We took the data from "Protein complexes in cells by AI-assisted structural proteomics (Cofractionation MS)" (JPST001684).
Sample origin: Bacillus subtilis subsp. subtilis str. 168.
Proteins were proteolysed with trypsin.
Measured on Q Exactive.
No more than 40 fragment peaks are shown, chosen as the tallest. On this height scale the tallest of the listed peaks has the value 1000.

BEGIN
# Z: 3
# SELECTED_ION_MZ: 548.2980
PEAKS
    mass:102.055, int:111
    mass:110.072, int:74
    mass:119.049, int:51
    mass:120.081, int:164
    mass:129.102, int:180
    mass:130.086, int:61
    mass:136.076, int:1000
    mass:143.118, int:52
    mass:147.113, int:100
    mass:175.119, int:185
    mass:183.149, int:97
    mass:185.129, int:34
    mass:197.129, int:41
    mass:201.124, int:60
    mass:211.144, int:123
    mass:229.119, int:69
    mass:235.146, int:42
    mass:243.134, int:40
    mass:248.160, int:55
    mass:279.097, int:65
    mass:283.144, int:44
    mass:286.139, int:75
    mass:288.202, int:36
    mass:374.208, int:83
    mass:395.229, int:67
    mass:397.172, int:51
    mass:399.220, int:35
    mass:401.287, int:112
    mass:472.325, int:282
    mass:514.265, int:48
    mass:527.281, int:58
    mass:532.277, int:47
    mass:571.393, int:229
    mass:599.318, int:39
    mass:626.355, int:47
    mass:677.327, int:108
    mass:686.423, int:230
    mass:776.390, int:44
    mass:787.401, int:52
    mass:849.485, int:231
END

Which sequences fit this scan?
#1 YGTPLYVYDVALIR, 99%

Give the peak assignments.
imm(Y) 136.076, y_1 175.119, int PL-CO 183.149, int AL 185.129, int PL 211.144, int YD 279.097, int DVA 286.139, y_2 288.202, int PLY 374.208, y_3 401.287, y_4 472.325, b_5-H2O 514.265, b_5 532.277, y_5 571.393, b_6-H2O 677.327, y_6 686.423, y_7 849.485

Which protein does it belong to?
Diaminopimelate decarboxylase (lysA, P23630), residues 29 to 42.

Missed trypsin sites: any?
The peptide contains none.